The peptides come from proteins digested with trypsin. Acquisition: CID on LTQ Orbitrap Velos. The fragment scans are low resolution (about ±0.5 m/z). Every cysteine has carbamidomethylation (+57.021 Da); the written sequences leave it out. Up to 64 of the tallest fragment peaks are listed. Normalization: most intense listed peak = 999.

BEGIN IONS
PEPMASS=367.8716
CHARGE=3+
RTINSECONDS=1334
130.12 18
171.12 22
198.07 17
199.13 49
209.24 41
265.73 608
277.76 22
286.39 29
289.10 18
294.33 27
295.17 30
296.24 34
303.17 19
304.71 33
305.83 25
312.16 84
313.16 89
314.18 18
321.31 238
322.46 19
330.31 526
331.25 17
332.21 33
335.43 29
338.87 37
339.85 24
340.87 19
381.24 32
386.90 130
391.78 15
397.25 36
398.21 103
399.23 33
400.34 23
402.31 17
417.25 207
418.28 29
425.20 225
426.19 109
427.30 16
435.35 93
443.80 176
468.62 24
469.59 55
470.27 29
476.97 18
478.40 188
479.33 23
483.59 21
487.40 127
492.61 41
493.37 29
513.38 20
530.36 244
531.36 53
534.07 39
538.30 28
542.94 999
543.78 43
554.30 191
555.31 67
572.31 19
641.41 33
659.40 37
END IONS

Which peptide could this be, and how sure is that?
QSNIEINRK
Est. probability: 99%

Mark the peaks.
199.13: b2-NH3, 265.73: y4^2+, 312.16: b3-H2O, 313.16: b3-NH3, 321.31: y5-H2O^2+, 330.31: y5^2+, 386.90: y6^2+, 417.25: y3, 418.28: y3 isotope, 425.20: b4-H2O, 443.80: y7^2+, 478.40: b8^2+ or y8-H2O^2+, 487.40: y8^2+, 530.36: y4, 531.36: y4 isotope, 554.30: b5-H2O, 555.31: b5-H2O isotope, 659.40: y5

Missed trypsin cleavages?
1, on the C-terminal side of R8.

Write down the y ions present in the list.
y3, y4, y5, y6, y7 and y8.

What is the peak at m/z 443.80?
That peak, m/z 443.80, is y7^2+: the last 7 residues (NIEINRK), charge 2+.